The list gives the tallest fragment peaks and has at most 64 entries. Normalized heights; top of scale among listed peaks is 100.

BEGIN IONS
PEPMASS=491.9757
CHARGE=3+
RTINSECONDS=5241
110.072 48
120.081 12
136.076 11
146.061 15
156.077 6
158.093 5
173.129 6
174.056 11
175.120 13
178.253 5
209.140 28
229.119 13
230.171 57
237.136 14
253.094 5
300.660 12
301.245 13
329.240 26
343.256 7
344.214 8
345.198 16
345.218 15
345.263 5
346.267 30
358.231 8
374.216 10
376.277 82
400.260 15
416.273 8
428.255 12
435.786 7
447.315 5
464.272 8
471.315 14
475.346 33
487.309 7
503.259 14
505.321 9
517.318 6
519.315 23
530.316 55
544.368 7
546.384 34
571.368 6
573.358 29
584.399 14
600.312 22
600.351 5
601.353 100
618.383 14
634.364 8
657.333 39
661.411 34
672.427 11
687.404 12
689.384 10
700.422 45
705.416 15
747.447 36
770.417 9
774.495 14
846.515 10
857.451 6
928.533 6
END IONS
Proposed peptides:
  [+229.1629]-VSNAVIDAVK[+229.1629]: 0.99
Modifications: a TMT 6/10/11-plex tag on the N-terminus and a TMT 6/10/11-plex tag on K10 | Elemental formula: C60[13C]8H118N14[15N]2O19 | Monoisotopic mass: 1472.8968 Da | Cleavages seen: 9 of 9 | Source protein: Putative cell wall binding repeat 2-containing protein (Dhaf_4483, B8FWI6) | Position in protein: 293-302 | Species: Desulfitobacterium hafniense | Order taken from the database: none
Peak assignments:
376.277 → y1+
475.346 → y2+
546.384 → y3+
661.411 → y4+
774.495 → y5+
329.240 → b1+
416.273 → b2+
530.316 → b3+
601.353 → b4+
700.422 → b5+
928.533 → b7+
301.245 → a1+
573.358 → a4+
672.427 → a5+
230.171 → intact tag

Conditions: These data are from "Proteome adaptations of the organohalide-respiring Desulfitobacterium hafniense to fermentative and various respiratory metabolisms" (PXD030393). Taxonomy: Desulfitobacterium hafniense DCB-2. Recorded for this sample: strain: DCB-2; material: cells; extract: OFF-Gel peptide fraction; fraction: 05. Proteins were subjected to digestion with trypsin. How were the spectra acquired? On Orbitrap Fusion Lumos, using HCD.